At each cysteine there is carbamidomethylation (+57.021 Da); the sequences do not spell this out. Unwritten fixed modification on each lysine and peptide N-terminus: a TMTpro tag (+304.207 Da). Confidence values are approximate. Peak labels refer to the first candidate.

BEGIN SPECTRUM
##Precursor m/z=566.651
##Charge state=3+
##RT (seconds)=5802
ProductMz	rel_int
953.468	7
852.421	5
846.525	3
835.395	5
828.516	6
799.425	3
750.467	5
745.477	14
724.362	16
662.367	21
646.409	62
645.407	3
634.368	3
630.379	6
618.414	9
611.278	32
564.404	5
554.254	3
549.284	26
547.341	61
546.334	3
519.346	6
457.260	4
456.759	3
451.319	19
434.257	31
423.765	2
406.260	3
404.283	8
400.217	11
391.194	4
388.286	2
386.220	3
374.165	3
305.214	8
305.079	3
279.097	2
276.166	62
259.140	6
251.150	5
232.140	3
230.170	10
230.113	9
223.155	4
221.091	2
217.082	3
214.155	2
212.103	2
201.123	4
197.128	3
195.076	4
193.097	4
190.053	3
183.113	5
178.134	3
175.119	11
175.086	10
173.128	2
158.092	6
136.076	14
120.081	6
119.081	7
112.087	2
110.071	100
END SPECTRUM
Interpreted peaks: 646.41 -> b3, 276.17 -> y2, 547.34 -> b2, 611.28 -> y5, 434.26 -> b1, 724.36 -> y6, 136.08 -> imm Y, 745.48 -> b4, 400.22 -> int. TQLG, 175.12 -> y1, 230.11 -> int. TQ, 618.41 -> a3, 305.21 -> tag ion, 953.47 -> y8, 828.52 -> b5-H2O, 519.35 -> a2, 259.14 -> y2-NH3, 158.09 -> y1-NH3, 852.42 -> y7, 835.40 -> y7-NH3, 183.11 -> int. VT-H2O, 193.10 -> int. GY-CO, 201.12 -> int. VT, 391.19 -> y3, 217.08 -> int. DT, 554.25 -> y4, 846.53 -> b5, 406.26 -> a1, 374.17 -> y3-NH3, 112.09 -> imm R-NH3, 173.13 -> int. VT-CO, 212.10 -> int. TQ-H2O, 279.10 -> int. YD, 221.09 -> int. GY
Candidate peptides: {"ELVVTQLGYDTR": "99%"}
Chemical formula: C69[13C]7H125N17[15N]2O24
Monoisotopic mass: 1696.9320 Da
Residues whose order the peaks leave open: none

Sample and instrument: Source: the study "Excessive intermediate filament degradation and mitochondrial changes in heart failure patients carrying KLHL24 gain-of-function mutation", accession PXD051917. Source organism: Homo sapiens. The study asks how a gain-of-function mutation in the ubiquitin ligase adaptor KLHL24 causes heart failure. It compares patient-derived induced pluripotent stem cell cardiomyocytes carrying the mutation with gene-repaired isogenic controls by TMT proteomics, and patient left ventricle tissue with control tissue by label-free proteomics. The proteins were cleaved with trypsin. Instrument: Orbitrap Exploris 480; fragmentation: HCD.